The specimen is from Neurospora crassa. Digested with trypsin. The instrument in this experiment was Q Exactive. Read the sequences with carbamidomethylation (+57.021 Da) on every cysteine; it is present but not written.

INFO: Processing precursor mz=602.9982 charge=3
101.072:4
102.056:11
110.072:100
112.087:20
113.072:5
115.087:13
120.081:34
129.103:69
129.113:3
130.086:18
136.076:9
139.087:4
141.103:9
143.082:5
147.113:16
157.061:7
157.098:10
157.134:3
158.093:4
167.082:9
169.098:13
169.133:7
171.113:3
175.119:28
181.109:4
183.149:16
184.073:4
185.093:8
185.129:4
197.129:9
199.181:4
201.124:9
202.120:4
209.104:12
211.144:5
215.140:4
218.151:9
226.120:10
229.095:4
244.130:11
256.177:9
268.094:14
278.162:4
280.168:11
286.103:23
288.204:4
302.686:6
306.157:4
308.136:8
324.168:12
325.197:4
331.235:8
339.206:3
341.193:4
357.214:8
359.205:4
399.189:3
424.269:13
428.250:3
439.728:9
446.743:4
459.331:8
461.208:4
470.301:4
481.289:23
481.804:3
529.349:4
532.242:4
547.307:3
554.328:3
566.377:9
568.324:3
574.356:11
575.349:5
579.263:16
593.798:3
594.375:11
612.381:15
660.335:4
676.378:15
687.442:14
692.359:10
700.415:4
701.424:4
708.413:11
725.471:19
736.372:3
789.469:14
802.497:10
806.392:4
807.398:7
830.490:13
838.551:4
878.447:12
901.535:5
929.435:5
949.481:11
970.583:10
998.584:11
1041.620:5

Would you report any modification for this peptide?
Yes, the following: phosphorylation on S3.

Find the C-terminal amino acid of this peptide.
Lysine (K)

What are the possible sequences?
RVS[Phospho]VGLNNSLIDKLAK - 99%

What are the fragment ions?
immonium R-NH3 at 112.087, b2-NH3++ at 120.081, y1-H2O at 129.103, a1 at 129.113, y1-NH3 at 130.086, y1 at 147.113, y2-NH3 at 201.124, y2 at 218.151, b2 at 256.177, b3-H3PO4 at 325.197, y3 at 331.235, internal IDK at 357.214, b4-H3PO4 at 424.269, internal NSLI at 428.250, y4 at 459.331, internal LIDK at 470.301, b5-H3PO4 at 481.289, y5 at 574.356, b5 at 579.263, b6-H3PO4 at 594.375, y6 at 687.442, b6 at 692.359, b7-H3PO4 at 708.413, b7 at 806.392

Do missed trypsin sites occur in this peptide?
2: after R1 and K13.

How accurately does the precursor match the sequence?
The deviation from the calculated m/z of 602.9994 is -2.0 ppm.

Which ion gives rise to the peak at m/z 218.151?
At m/z 218.151: y2, corresponding to the last 2 residues (AK), charge 1+.

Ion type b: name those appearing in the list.
b2, b5, b6 and b7.